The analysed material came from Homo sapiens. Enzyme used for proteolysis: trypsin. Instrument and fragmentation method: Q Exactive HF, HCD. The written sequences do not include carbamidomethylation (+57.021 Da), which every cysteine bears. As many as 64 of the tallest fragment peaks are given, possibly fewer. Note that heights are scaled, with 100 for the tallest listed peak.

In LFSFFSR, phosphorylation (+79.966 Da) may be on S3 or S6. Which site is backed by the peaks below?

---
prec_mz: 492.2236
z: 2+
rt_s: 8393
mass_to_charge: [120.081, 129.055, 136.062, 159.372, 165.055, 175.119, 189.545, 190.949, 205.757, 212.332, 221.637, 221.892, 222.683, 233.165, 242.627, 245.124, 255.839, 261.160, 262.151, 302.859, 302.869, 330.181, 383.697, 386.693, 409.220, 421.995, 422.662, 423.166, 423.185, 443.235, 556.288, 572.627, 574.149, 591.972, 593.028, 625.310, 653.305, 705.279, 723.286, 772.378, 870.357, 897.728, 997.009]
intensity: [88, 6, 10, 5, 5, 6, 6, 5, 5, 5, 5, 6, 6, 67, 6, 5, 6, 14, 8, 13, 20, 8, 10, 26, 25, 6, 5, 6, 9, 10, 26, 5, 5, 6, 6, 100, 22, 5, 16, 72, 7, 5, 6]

The ion evidence from y2+ at 262.151, y3+ at 409.220 and y4+ at 556.288 matches a modified S3 and not a modification on S6. S3 bears the modification, and the peptide is LFS[Phospho]FFSR.

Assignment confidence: 0.99
Annotated peaks: 175.119: y1+, 262.151: y2+, 409.220: y3+, 556.288: y4+, 723.286: y5+, 870.357: y6+, 261.160: b2+, 245.124: y2-NH3+, 625.310: y5-H3PO4+, 705.279: y5-H2O+, 772.378: y6-H3PO4+, 386.693: y6-H3PO4++, 330.181: b3-H3PO4+, 233.165: a2+, 443.235: parent-H3PO4++, 120.081: imm. F